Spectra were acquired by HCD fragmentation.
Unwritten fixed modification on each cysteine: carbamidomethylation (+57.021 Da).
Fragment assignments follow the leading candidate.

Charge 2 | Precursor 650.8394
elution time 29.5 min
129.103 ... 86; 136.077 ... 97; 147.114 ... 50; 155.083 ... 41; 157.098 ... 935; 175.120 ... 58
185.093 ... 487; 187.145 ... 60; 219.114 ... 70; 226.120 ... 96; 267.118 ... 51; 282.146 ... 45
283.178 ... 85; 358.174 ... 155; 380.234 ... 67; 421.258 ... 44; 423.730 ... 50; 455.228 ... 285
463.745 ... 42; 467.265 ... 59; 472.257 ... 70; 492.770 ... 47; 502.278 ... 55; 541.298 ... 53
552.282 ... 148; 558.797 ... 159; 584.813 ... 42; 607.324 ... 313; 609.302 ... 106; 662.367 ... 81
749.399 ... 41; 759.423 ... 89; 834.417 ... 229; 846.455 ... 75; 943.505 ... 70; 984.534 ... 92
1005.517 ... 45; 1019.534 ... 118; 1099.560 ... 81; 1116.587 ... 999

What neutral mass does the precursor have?
Subtract 1.00728 from the m/z and multiply the result by 2: 1299.664 Da.

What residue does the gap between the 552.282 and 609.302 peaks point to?
The gap amounts to 57.020; the matching residue is glycine (G) at residue mass 57.021.

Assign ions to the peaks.
358.17: y4 | 455.23: y5 +P | 552.28: y6 +P | 609.30: y7 +G | 834.42: y9 +PQ | 1019.53: y11 +GK | 1116.59: y12 +P | 558.80: y12++ | 607.32: y13++ +P | 185.09: b2 +SP | 282.15: b3 +P | 467.27: b5 +GK | 749.40: b8 +PQG | 846.46: b9 +P | 423.73: b9++ | 943.51: b10 +P | 472.26: b10++ | 584.81: b12++ +PQ | 1099.56: y12-NH3 | 463.75: b10-NH3++ | 157.10: a2 | 155.08: int PG | 226.12: int PQ | 283.18: int PGK | 380.23: int PPGK

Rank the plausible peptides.
  SPPGKPQGPPPQGG (high, 99%)

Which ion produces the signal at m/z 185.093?
The peak at m/z 185.093 comes from b2, that is, the first 2 residues (SP), charge 1+.

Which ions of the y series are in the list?
y4, y5, y6, y7, y9, y11, y12 and y13.